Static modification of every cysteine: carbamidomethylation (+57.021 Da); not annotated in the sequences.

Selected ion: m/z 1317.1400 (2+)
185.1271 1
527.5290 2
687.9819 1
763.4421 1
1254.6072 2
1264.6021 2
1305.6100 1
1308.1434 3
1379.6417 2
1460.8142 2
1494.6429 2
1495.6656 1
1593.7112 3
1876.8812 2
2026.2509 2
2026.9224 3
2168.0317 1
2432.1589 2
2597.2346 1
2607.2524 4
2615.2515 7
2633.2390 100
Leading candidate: AEK[+8.0142]EYQFK[+8.0142]VDDEENEHQLSLR[+10.0083]
Certainty: fairly confident, 90%
Formula: C94[13C]18H171N23[15N]8O41
Theoretical neutral mass: 2632.2615 Da
Bond coverage: 8 of 20
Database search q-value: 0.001
Precursor neutral mass: 2632.265 Da
Peak annotations:
185.1271 1 y(1)
527.5290 2 unknown
687.9819 1 unknown
763.4421 1 y(6)
1254.6072 2 b(10)
1264.6021 2 y(10)
1305.6100 1 unknown
1308.1434 3 p-H2O^2+
1379.6417 2 y(11)
1460.8142 2 unknown
1494.6429 2 y(12)
1495.6656 1 unknown
1593.7112 3 y(13)
1876.8812 2 y(15)
2026.2509 2 unknown
2026.9224 3 unknown
2168.0317 1 y(17)
2432.1589 2 b(20)-NH3
2597.2346 1 unknown
2607.2524 4 unknown
2615.2515 7 unknown
2633.2390 100 p

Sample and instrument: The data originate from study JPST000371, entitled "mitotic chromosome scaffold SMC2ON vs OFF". Taxonomy: Gallus gallus. Recorded for this sample: material: mitotic chromosome scaffold; silac mix: SMC2 on versus SMC2 off. Cleaved with trypsin. The experiment used LTQ Orbitrap Velos as its mass spectrometer.